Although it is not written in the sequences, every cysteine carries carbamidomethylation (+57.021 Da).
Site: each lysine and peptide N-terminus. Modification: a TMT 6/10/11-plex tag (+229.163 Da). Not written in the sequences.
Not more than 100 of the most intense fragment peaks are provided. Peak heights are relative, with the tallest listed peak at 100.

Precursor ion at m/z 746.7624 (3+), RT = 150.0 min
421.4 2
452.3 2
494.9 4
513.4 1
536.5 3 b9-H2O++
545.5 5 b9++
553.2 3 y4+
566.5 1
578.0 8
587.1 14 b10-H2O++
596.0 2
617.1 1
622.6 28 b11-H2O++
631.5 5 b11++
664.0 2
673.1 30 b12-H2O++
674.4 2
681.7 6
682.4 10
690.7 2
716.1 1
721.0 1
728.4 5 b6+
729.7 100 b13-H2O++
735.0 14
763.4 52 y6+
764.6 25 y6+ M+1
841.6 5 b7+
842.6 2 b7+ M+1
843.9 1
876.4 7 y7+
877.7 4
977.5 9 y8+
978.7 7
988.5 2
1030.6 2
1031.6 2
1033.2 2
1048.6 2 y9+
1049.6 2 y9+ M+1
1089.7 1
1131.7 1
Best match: GLISGAIFTTATLPITNYR - secure, 99%
Modified residues: only the fixed ones | Calculated monoisotopic mass: 2237.2623 Da | Backbone bonds with an ion: 8 of 18 | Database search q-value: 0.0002 | Protein: Membrane carrier 4 (PAPYR_9238, M4QWA2) | Residues: 110-128 | Taxon: Paratrimastix pyriformis | Measured neutral mass: 2237.265 Da | Order taken from the database: G1-A6, F8-T9, P14-I15, T16-R19

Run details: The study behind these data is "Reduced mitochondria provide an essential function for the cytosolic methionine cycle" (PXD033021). Sample source (organism): Paratrimastix pyriformis. Recorded for this sample: material: cells; tmt channels: differential centrifugation subcellular fractions (LOPIT). Enzymatic digestion was performed using trypsin. MS2 spectra: CID, acquired on Orbitrap Fusion. Fragment m/z values are accurate only to about 0.5.